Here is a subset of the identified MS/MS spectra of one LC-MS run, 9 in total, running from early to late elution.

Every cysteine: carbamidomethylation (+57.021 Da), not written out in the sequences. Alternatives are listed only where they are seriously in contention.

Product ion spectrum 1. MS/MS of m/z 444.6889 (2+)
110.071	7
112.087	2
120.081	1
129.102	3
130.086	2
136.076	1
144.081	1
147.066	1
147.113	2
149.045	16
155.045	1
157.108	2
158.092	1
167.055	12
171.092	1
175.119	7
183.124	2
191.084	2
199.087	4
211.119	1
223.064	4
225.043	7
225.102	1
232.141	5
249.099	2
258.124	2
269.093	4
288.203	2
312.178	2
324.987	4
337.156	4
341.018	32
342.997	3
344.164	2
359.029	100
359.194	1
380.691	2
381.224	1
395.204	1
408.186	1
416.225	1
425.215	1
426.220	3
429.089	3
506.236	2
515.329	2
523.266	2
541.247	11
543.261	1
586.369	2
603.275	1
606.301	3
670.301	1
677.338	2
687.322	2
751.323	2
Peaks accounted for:
mz,ion
112.087,Imm-R-17
136.076,Imm-Y
157.108,y1-18
158.092,y1-17
175.119,y1
191.084,a2
232.141,y2
395.204,y3
506.236,y4-17
523.266,y4
606.301,y5-64
670.301,y5
677.338,y6-64
Likeliest peptide: M(ox)AM(ox)QYGR
Confidence: 90%
Competing matches: n/a
Stretches of unproven order: M1-A2

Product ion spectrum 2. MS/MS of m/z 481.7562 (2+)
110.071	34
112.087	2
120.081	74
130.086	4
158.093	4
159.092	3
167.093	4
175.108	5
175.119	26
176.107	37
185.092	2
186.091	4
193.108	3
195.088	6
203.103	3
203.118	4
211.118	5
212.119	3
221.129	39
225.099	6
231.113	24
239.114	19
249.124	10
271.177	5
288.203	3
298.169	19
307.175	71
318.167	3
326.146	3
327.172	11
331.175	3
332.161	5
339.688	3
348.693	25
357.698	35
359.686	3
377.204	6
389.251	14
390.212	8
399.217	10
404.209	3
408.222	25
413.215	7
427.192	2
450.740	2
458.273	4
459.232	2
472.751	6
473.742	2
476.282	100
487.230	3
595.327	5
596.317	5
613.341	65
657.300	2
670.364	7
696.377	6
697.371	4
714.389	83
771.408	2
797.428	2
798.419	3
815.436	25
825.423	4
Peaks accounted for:
mz,ion
110.071,Imm-H
112.087,Imm-R-17
120.081,Imm-F
158.093,y1-17
175.108,int. TT-28
175.119,y1
185.092,int. TT-18
203.103,int. TT
211.118,int. TH-28
221.129,a2
225.099,int. HS
231.113,b2-18
239.114,int. TH
249.124,b2
271.177,y2-17
288.203,y2
298.169,y5-18^2
307.175,y5^2
326.146,int. THS
332.161,b3-18
348.693,y6-18^2
357.698,y6^2
389.251,y3
399.217,y7-18^2
408.222,y7^2
427.192,int. TTHS
458.273,y4-18
459.232,a4
472.751,prec-18^2
476.282,y4
487.230,b4
595.327,y5-18
596.317,y5-17
613.341,y5
657.300,b6-18
696.377,y6-18
714.389,y6
797.428,y7-18
815.436,y7
Likeliest peptide: FTTHSTIR
Confidence: 99%
Competing matches: n/a
Stretches of unproven order: none

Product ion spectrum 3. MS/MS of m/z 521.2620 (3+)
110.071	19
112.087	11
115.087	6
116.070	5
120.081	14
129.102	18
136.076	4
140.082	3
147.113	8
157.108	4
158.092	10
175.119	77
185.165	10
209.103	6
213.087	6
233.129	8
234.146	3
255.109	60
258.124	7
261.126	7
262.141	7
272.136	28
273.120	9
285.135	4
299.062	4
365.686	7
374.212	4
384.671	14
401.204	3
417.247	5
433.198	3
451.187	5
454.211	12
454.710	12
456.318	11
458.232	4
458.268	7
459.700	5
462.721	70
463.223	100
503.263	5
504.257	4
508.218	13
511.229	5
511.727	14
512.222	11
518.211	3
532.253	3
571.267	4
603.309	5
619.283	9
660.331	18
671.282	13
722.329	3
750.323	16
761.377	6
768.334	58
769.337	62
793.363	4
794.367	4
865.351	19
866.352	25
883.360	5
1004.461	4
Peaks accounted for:
mz,ion
110.071,Imm-H
112.087,Imm-R-17
157.108,y1-18
158.092,y1-17
175.119,y1
185.165,a2
365.686,b7^2
401.204,b8^2
417.247,y3
571.267,y11^2
603.309,y5
660.331,y6
761.377,y7
1004.461,y10
Likeliest peptide: VLHAHGDATGGEIER
Confidence: 99%
Competing matches: n/a
Stretches of unproven order: V1-A4, G6-D7, G11-E12, I13-E14
Probable second peptide in the scan: DRPYSMDR/2 at m/z 520.24, with b2 272.136, y4 508.218, b4 532.253, b5 619.283, y5 671.282, b6 750.323, y6 768.334, b7 865.351

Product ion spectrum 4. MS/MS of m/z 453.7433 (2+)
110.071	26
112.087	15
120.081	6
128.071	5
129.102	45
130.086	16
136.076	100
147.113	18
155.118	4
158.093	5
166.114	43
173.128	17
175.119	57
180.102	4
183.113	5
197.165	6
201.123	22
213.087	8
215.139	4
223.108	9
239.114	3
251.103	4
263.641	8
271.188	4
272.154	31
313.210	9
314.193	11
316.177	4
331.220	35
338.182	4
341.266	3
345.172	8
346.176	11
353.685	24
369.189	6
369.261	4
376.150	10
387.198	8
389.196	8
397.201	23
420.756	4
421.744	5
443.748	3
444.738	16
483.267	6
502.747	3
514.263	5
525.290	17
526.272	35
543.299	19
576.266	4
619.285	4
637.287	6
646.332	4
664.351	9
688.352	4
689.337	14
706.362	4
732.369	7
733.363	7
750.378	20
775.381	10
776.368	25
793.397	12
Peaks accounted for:
mz,ion
112.087,Imm-R-17
136.076,Imm-Y
158.093,y1-17
173.128,a2
175.119,y1
183.113,b2-18
201.123,b2
213.087,int. PD
223.108,int. SY-28
251.103,int. SY
263.641,y4-17^2
272.154,y4^2
313.210,y2-18
314.193,y2-17
331.220,y2
345.172,y5-17^2
346.176,b3-18
353.685,y5^2
369.189,int. PDR
376.150,int. YPD
397.201,y6^2
444.738,prec-18^2
525.290,y4-18
526.272,y4-17
543.299,y4
576.266,b5
688.352,y5-18
689.337,y5-17
706.362,y5
732.369,b6
775.381,y6-18
776.368,y6-17
793.397,y6
Likeliest peptide: LSYPDRR
Confidence: 98%
Competing matches: n/a
Stretches of unproven order: P4-D5

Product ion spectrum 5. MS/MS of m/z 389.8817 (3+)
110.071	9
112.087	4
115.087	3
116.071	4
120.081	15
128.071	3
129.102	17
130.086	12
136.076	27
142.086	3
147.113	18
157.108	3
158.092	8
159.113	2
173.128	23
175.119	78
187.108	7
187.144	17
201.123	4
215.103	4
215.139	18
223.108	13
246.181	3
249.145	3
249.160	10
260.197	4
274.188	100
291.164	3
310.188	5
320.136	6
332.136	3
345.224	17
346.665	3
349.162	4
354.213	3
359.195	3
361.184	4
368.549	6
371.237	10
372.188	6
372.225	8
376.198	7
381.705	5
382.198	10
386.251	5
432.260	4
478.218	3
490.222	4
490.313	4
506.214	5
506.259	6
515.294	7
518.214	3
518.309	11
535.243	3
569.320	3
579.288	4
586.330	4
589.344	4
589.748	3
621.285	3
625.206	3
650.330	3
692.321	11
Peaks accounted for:
mz,ion
112.087,Imm-R-17
120.081,Imm-F
157.108,y1-18
158.092,y1-17
175.119,y1
354.213,b3-17
368.549,prec-64^3
371.237,b3
386.251,y3-64
490.313,a4
506.259,y8^2
515.294,y4-64
518.309,b4
579.288,y4
586.330,y5-64
589.344,b5
650.330,y5
Likeliest peptide: RITFAEM(ox)KR
Confidence: 99%
Competing matches: n/a
Stretches of unproven order: I2-T3, E6-K8

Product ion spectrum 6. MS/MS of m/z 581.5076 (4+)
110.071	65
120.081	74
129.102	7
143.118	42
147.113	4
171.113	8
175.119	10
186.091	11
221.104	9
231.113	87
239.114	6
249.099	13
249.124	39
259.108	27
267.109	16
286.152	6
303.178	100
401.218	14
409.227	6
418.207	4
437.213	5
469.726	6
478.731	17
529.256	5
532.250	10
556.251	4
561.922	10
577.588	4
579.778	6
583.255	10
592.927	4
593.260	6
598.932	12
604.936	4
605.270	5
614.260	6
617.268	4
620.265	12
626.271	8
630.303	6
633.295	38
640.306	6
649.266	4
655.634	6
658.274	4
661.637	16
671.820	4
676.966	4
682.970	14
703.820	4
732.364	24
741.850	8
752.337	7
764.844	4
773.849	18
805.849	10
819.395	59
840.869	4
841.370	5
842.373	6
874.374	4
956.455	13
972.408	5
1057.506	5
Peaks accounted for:
mz,ion
110.071,Imm-H
120.081,Imm-F
143.118,int. GI-28
171.113,int. GI
175.119,y1
221.104,int. TH-18
239.114,int. TH
249.099,int. EH-18
249.124,a2
259.108,b2-18
267.109,int. EH
286.152,y2-17
303.178,y2
418.207,y3
437.213,int. GIEH
469.726,y8-18^2
478.731,y8^2
529.256,y9^2
532.250,y4
579.778,y10^2
583.255,y15^3
626.271,y16^3
630.303,y11^2
633.295,y5
671.820,y12-64^2
682.970,y18^3
703.820,y12^2
732.364,y6
752.337,b7-18
773.849,y14-64^2
805.849,y14^2
819.395,y7
874.374,y15^2
956.455,y8
1057.506,y9
Likeliest peptide: EFGIEHGM(ox)M(ox)TTTHSVTNDQR
Confidence: 99%
Competing matches: n/a
Stretches of unproven order: E1-F2, G3-I4, G7-M8

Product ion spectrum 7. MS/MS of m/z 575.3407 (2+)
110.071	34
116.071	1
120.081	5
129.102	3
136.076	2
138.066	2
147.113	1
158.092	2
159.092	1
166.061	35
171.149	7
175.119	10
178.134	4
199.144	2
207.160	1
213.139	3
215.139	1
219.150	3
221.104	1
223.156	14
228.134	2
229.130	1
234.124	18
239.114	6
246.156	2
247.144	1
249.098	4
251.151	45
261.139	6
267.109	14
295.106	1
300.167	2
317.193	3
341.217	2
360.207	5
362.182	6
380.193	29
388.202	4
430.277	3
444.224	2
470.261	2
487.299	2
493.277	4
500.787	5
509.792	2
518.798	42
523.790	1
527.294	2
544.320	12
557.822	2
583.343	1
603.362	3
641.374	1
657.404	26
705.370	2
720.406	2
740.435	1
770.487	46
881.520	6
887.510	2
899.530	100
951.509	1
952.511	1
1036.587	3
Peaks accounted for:
mz,ion
110.071,Imm-H
158.092,y1-17
175.119,y1
223.156,a2
228.134,int. LN
229.130,y2-17
239.114,int. HE-28
246.156,y2
249.098,int. HE-18
251.151,b2
267.109,int. HE
300.167,y3-17
317.193,y3
341.217,int. ILN
362.182,b3-18
380.193,b3
430.277,y4
470.261,int. EILN
493.277,b4
509.792,y9-18^2
518.798,y9^2
527.294,y5-17
544.320,y5
657.404,y6
720.406,b6
770.487,y7
881.520,y8-18
899.530,y8
1036.587,y9
Likeliest peptide: IHEILNIAAR
Confidence: 99%
Competing matches: n/a
Stretches of unproven order: none

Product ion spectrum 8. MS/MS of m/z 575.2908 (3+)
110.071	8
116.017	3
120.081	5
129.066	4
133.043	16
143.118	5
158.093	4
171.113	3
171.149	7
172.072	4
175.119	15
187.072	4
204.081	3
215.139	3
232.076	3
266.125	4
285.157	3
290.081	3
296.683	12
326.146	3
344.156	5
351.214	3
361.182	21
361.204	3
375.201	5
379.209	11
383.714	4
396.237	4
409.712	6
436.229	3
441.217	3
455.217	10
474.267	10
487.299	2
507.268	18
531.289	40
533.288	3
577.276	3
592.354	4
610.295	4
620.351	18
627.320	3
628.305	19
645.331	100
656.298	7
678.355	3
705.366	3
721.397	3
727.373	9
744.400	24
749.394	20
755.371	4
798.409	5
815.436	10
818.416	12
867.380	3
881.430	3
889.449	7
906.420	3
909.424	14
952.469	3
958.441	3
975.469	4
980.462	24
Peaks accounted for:
mz,ion
110.071,Imm-H
129.066,b2
133.043,Imm-C(cam)
143.118,int. GI-28
158.093,y1-17
171.113,int. GI
172.072,int. NG
175.119,y1
187.072,int. GE
204.081,int. CA-28
232.076,int. CA
266.125,int. HQ
285.157,int. AVN
290.081,int. EC
344.156,y3-17
351.214,a4
361.182,y3
375.201,b7^2
379.209,b4
436.229,int. GIHQ
455.217,b8^2
474.267,y4
507.268,b5
531.289,y5
592.354,a6
620.351,b6
627.320,y6-18
628.305,y6-17
645.331,y6
721.397,a7
727.373,y7-17
744.400,y7
749.394,b7
798.409,y14^2
815.436,y8
881.430,a8
909.424,b8
952.469,a9
958.441,y9-17
975.469,y9
980.462,b9
Likeliest peptide: AGIHQIECAVNGLGER
Confidence: 99%
Competing matches: n/a
Stretches of unproven order: A1-G2, I3-H4, G14-E15

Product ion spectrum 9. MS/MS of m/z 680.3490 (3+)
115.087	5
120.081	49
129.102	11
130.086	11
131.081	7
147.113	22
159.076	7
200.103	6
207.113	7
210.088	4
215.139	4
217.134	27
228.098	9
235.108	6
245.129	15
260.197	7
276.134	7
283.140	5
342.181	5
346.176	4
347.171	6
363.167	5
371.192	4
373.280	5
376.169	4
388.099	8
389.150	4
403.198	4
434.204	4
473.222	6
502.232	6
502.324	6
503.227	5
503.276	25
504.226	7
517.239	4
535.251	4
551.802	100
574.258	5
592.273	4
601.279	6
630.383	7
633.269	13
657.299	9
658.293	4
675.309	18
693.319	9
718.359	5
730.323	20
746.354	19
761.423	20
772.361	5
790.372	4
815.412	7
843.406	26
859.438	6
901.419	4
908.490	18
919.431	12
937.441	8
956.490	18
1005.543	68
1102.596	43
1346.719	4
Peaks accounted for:
mz,ion
120.081,Imm-F
129.102,y1-18
130.086,y1-17
131.081,a2
147.113,y1
159.076,b2
200.103,int. QA
207.113,int. SF-28
217.134,int. PF-28
228.098,b3-18
235.108,int. SF
245.129,int. PF
260.197,y2
276.134,int. FQ
342.181,int. PFP
346.176,int. TPF
347.171,int. FQA
363.167,int. SFQ
371.192,int. QEL
373.280,y3
376.169,int. PFM
389.150,int. MQE
434.204,int. SFQA
473.222,int. PPFM
502.232,int. MQEL
502.324,y4
503.227,b5-18
503.276,y8^2
504.226,int. PFMQ
551.802,y9^2
574.258,b6-18
592.273,b6
601.279,int. PPFMQ
630.383,y5
633.269,int. PFMQE
675.309,b7-18
693.319,b7
730.323,int. PPFMQE
746.354,int. PFMQEL
761.423,y6
772.361,b8-18
790.372,b8
908.490,y7
919.431,b9-18
937.441,b9
1005.543,y8
1102.596,y9
1346.719,y11
Likeliest peptide: GTSFQATPFPPFMQELIK
Confidence: 99%
Competing matches: n/a
Stretches of unproven order: G1-T2, S3-A6

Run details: The sample material stems from Dehalobacter restrictus. Digestion of the proteins employed trypsin. MS/MS on Orbitrap Exploris 480, fragmentation by HCD.